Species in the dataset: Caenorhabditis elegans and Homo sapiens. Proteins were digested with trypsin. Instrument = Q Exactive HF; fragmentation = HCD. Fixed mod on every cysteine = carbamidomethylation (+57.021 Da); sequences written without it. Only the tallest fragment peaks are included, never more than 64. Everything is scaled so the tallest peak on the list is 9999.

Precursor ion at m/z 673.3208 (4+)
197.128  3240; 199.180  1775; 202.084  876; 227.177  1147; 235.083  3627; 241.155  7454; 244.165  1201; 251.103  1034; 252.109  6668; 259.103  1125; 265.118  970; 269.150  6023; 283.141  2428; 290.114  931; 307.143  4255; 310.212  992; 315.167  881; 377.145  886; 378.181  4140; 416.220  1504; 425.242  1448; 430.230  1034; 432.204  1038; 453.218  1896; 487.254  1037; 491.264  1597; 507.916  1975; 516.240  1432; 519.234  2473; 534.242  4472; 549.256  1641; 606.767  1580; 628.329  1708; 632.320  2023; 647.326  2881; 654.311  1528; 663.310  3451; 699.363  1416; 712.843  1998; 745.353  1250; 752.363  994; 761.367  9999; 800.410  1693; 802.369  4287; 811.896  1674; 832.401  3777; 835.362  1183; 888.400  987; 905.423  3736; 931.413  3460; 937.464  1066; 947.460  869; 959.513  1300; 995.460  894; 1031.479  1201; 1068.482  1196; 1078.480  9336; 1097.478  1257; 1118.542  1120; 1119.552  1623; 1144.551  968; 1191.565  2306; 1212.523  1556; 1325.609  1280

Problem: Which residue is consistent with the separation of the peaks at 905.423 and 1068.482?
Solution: Here the gap is 163.059, a match for tyrosine (Y) with its residue mass of 163.063.

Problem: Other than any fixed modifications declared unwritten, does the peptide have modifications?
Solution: Nope.

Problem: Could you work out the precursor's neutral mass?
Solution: Subtract 1.00728 from the m/z and multiply the result by 4: 2689.254 Da.

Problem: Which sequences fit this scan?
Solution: NHPGQISNGYTPVLDCHTAHIACK
Estimated confidence: almost certain, 99%
Next best: n/a

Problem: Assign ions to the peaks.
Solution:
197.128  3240 [int(PV)]; 199.180  1775 [?]; 202.084  876 [int(SN)]; 227.177  1147 [?]; 235.083  3627 [b2-NH3]; 241.155  7454 [?]; 244.165  1201 [?]; 251.103  1034 [?]; 252.109  6668 [b2]; 259.103  1125 [int(SNG)]; 265.118  970 [int(YT)]; 269.150  6023 [?]; 283.141  2428 [int(PGQ)]; 290.114  931 [y2-NH3]; 307.143  4255 [y2]; 310.212  992 [int(PVL)]; 315.167  881 [b6-H2O^2+]; 377.145  886 [?]; 378.181  4140 [y3]; 416.220  1504 [?]; 425.242  1448 [int(PVLD)]; 430.230  1034 [?]; 432.204  1038 [?]; 453.218  1896 [b9^2+]; 487.254  1037 [?]; 491.264  1597 [y4]; 507.916  1975 [y13^3+]; 516.240  1432 [b5-H2O]; 519.234  2473 [?]; 534.242  4472 [b5]; 549.256  1641 [y9^2+]; 606.767  1580 [y10^2+]; 628.329  1708 [y5]; 632.320  2023 [?]; 647.326  2881 [b6]; 654.311  1528 [y11-H2O^2+]; 663.310  3451 [y11^2+]; 699.363  1416 [y6]; 712.843  1998 [y12^2+]; 745.353  1250 [?]; 752.363  994 [y13-H2O^2+]; 761.367  9999 [y13^2+]; 800.410  1693 [y7]; 802.369  4287 [?]; 811.896  1674 [y14^2+]; 832.401  3777 [?]; 835.362  1183 [?]; 888.400  987 [b9-NH3]; 905.423  3736 [b9]; 931.413  3460 [?]; 937.464  1066 [y8]; 947.460  869 [?]; 959.513  1300 [?]; 995.460  894 [?]; 1031.479  1201 [?]; 1068.482  1196 [b10]; 1078.480  9336 [?]; 1097.478  1257 [?]; 1118.542  1120 [?]; 1119.552  1623 [?]; 1144.551  968 [?]; 1191.565  2306 [?]; 1212.523  1556 [y10]; 1325.609  1280 [y11]

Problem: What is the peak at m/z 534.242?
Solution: The peak at m/z 534.242 is b5: the first 5 residues (NHPGQ), charge 1+.

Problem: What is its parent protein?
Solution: Elongation factor 1-alpha (eef-1A.1, P53013, Caenorhabditis elegans), residues 348 to 371.

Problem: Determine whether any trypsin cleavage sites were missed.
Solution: Missed cleavages: none.